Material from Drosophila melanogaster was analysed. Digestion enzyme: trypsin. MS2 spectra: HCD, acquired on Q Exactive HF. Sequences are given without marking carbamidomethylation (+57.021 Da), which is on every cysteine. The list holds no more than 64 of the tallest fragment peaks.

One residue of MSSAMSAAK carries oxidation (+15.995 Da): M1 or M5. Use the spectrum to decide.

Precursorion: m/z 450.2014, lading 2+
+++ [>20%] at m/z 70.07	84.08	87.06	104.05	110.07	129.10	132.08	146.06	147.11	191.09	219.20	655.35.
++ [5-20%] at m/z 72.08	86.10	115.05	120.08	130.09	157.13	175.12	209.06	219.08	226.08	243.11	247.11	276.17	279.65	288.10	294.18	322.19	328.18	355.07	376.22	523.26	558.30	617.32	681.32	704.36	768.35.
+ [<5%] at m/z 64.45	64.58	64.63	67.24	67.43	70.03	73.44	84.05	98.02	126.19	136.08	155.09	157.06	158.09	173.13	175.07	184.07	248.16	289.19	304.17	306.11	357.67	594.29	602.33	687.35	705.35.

When tested against b2 at 219.08, y5 at 523.26 and y7 at 681.32, the placement at M5 holds and the placement at M1 does not. The site turns out to be M5: MSSAM[+15.9949]SAAK.

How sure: very strong
Fragment assignments: [(84.08, "K-NH3 immonium"), (104.05, "M immonium"), (129.10, "y1-H2O"), (130.09, "y1-NH3"), (147.11, "y1"), (191.09, "a2"), (219.08, "b2"), (288.10, "b3-H2O"), (289.19, "y3"), (306.11, "b3"), (376.22, "y4"), (523.26, "y5"), (594.29, "y6"), (617.32, "y7-CH4SO"), (681.32, "y7"), (704.36, "y8-CH4SO"), (768.35, "y8")]